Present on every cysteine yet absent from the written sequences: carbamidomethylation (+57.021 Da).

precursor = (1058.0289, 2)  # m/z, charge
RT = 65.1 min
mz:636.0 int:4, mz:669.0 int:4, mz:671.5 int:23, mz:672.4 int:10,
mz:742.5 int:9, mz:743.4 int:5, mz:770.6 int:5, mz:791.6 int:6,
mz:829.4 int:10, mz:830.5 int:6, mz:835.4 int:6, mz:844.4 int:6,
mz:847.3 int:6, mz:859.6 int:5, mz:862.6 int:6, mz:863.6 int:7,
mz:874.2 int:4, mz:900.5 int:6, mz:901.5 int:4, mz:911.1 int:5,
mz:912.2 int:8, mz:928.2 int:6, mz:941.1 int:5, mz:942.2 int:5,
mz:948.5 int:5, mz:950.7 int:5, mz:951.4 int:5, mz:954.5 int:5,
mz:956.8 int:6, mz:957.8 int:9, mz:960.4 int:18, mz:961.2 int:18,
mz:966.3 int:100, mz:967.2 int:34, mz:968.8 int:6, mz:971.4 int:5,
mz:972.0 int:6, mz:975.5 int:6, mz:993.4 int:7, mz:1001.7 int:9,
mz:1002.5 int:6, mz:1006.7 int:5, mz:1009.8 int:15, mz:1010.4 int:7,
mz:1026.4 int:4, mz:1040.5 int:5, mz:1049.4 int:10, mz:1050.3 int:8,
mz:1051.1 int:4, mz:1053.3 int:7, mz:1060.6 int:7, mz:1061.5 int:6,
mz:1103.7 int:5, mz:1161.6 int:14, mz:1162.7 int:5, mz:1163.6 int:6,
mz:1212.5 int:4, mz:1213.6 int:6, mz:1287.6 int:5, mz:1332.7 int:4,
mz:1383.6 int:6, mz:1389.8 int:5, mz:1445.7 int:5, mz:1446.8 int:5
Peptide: LAPSTEAGGGLTCASAPQGTLR
Probability: 90%
Chemical formula: C87H147N27O32S; Monoisotopic mass: 2114.0426 Da; Share of listed intensity explained: 40%; Bonds covered: 9 of 21; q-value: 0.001; Observed mass: 2114.043 Da; Peptide ends: one end was not made by the enzyme
Identified fragments: y6 (671.5), y6 13C (672.4), y7 (742.5), y7 13C (743.4), y8 (829.4), y8 13C (830.5), y9 (900.5), y20++ (966.3), y21++ (1001.7), prec-H2O++ (1049.4), y10 (1060.6), y11 (1161.6), y11 13C (1162.7), y15 (1445.7), y15 13C (1446.8)

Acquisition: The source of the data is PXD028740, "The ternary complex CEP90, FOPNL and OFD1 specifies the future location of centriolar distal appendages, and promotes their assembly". Species: Homo sapiens. Conditions of this sample: strain: HEK293 Flp-In T-REx; material: centrosome-nucleus complexes; extract: streptavidin pull-down (BioID). enzyme=trypsin. Measured on Orbitrap Fusion (CID). Fragment tolerance: 0.5 m/z.